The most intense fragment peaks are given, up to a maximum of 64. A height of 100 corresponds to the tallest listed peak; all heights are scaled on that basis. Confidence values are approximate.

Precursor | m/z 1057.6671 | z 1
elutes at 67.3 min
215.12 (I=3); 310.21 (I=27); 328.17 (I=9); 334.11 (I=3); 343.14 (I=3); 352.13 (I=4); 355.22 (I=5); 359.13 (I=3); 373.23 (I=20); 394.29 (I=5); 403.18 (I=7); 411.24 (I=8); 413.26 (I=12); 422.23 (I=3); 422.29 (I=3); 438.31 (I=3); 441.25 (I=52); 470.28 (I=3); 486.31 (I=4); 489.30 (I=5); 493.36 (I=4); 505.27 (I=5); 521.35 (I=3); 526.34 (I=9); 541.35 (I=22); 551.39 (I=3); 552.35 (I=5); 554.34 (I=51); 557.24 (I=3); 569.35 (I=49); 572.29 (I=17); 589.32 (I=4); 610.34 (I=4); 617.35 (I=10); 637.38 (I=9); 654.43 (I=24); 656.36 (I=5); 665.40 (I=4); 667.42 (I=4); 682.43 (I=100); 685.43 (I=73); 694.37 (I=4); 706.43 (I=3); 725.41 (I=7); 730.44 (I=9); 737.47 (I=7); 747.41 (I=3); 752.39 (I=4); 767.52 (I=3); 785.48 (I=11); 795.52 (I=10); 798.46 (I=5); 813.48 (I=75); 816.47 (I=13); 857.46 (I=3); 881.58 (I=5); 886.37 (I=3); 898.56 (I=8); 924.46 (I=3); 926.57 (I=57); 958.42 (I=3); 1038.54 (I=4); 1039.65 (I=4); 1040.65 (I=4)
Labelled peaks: y4 489.30, y6 +PV 685.43, y7 +M 816.47, b3 +KLM 373.23, b4 +P 470.28, b5 +V 569.35, b6 +I 682.43, b7 +M 813.48, b8 +I 926.57, b6-17 665.40, a5 541.35, a6 654.43, a7 785.48, a8 898.56, p-18 1039.65, int(PVI) 310.21, int(MPV) 328.17, int(LMPV) 441.25, int(PVIMI) 554.34, p-18 M+1 1040.65
Possible sequences:
1. KLMPVIMII	firm, 99%
Modifications: none
Elemental formula: C50H92N10O10S2
Calculated mass: 1056.6439 Da
Backbone bonds with an ion: 7 of 8
Protein match: Glutamine--fructose-6-phosphate aminotransferase [isomerizing] 1 (GFPT1, Q06210)
Residues: 603-611
Neutral mass: 1056.660 Da
Order taken from the database: K1-L2

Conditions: The specimen is from Homo sapiens. The study asks how interferon-alpha changes the HLA class I peptide repertoire presented by pancreatic beta cells, relevant to type 1 diabetes. This dataset holds the validation arm: HLA-I-bound peptides eluted from untreated primary human islet preparations from two non-diabetic donors, each injected twice. The sample: material: pancreatic islets; clinical group: non-diabetic donor; treatment: none (untreated); extract: HLA class I-bound peptides (W6/32 immunoprecipitation). Undigested sample; no protease applied. Data acquired on timsTOF SCP.